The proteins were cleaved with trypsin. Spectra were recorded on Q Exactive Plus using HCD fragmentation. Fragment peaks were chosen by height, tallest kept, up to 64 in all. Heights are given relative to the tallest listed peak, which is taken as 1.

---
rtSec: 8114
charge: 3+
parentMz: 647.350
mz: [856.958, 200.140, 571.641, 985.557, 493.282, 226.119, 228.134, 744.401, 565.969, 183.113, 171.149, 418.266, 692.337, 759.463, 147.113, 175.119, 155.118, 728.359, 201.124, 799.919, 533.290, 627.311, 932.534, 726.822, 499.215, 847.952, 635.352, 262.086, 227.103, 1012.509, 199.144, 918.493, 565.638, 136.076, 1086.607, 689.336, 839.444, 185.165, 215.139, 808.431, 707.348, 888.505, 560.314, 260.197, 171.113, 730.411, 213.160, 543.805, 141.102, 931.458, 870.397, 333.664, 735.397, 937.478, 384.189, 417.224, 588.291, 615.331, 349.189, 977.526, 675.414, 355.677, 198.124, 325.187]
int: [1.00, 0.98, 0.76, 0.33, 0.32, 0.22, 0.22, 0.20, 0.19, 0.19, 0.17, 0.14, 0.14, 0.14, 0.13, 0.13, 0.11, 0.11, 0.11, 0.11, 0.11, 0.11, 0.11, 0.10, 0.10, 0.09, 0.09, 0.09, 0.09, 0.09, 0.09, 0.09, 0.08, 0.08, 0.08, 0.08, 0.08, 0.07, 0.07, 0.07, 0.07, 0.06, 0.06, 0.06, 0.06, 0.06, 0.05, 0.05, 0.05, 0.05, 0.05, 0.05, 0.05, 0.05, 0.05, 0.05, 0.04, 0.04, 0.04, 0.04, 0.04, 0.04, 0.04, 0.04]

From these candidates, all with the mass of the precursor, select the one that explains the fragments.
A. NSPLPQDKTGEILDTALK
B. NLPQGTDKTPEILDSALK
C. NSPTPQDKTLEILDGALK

Select B (NLPQGTDKTPEILDSALK). Matches among the b and y ions: 2 for A, 15 for B and 2 for C.

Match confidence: very strong, 99%
Fragment ions: 856.96 y16++, 200.14 a2, 571.64 y16+++, 985.56 y9, 493.28 y9++, 226.12 int. PQ, 228.13 b2, 744.40 y14++, 418.27 y4, 759.46 y7, 147.11 y1, 201.12 y4-NH3++, 799.92 y15-NH3++, 533.29 y5, 627.31 int. PQGTDK, 499.22 int. PQGTD, 847.95 y16-H2O++, 227.10 int. PE, 1086.61 y10, 808.43 y15++, 888.51 y8, 260.20 y2, 543.81 y10++, 735.40 y14-H2O++, 937.48 b9-H2O, 384.19 int. PQGT, 198.12 int. PQ-CO, 325.19 b3